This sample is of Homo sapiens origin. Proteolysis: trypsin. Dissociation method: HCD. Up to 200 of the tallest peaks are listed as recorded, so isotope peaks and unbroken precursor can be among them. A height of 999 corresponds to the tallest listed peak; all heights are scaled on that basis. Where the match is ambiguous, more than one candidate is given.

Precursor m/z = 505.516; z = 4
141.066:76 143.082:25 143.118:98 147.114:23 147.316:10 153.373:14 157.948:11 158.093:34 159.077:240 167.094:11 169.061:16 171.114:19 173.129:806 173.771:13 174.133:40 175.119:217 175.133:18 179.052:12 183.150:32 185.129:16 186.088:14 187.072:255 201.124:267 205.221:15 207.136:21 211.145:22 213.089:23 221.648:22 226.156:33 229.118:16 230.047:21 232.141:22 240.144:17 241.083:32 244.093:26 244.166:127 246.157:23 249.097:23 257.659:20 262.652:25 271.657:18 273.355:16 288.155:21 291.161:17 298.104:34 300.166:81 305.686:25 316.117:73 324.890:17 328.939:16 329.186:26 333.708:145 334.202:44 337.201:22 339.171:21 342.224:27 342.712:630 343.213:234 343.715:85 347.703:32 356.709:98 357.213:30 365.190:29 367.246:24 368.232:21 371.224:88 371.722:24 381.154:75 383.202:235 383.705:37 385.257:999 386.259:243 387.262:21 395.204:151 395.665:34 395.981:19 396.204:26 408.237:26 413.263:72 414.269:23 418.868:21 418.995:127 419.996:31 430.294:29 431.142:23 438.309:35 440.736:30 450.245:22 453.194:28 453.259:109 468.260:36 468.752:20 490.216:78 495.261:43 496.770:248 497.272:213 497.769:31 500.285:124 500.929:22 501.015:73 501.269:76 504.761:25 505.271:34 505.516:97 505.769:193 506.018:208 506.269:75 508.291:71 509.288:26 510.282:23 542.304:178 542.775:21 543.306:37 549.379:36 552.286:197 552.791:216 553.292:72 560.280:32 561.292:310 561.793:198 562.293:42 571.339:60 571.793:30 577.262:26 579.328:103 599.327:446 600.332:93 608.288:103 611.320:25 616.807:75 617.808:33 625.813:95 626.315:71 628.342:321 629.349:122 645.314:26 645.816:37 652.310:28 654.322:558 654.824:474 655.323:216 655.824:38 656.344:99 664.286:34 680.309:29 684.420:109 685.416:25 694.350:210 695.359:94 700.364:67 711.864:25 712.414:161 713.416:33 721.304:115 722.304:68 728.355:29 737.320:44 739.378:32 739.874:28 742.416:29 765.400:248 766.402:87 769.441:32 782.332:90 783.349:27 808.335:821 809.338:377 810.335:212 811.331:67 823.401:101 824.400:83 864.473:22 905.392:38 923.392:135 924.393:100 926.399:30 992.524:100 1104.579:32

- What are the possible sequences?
  * RKGAEGLGEEGGLHQDPLR | 0.99

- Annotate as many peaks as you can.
  385.257 y3
654.322 y12^2
654.824 y12^2 isotope
599.327 b6
628.342 y5
561.292 y10^2
187.072 EG internal
765.400 y6
496.770 y9^2
386.259 y3 isotope
159.077 EG-CO internal
383.202 y6^2
175.119 y1
655.323 y12^2 2nd isotope
552.791 y10-H2O^2 isotope
497.272 y9^2 isotope
506.018 prec^4 2nd isotope
561.793 y10^2 isotope
552.286 y10-H2O^2
505.769 prec^4 isotope
542.304 b5
712.414 b7
500.285 y4
629.349 y5 isotope
684.420 a7
992.524 y9
356.709 b7^2
143.118 GL-CO internal
505.516 prec^4
625.813 y11^2
600.332 b6 isotope
766.402 y6 isotope
300.166 b6^2
501.269 prec-H2O^4 isotope
381.154 HQD internal
616.807 y11-H2O^2
506.269 prec^4 3rd isotope
501.015 prec-H2O^4
316.117 GEE internal
413.263 b4
553.292 y10-H2O^2 2nd isotope
626.315 y11^2 isotope
562.293 y10^2 2nd isotope
655.824 y12^2 3rd isotope
383.705 y6^2 isotope
645.816 y12-NH3^2
543.306 b5 isotope
468.260 y8^2
298.104 GEE-H2O internal
158.093 y1-NH3
713.416 b7 isotope
769.441 b8
183.150 PL-CO internal
739.378 y14^2
347.703 b7-H2O^2
497.769 y9^2 2nd isotope
440.736 b9-H2O^2
357.213 b7^2 isotope
739.874 y14^2 isotope
342.224 b3
645.314 y12-H2O^2
244.093 QD internal
611.320 y5-NH3
262.652 b5-H2O^2
367.246 y3-H2O
414.269 b4 isotope
213.089 DP internal
211.145 PL internal
207.136 b4^2
387.262 y3 2nd isotope
542.775 b11^2
368.232 y3-NH3
171.114 GL internal
271.657 b5^2
291.161 b6-H2O^2
169.061 EG-H2O internal

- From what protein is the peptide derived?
  Ubiquitin carboxyl-terminal hydrolase 36 (USP36, Q9P275), residues 917 to 935.

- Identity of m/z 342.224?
  m/z 342.224 is labelled b3, which refers to the first 3 residues (RKG), charge 1+.

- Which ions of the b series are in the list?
  b3, b4, b5, b6, b7, b8 and b11.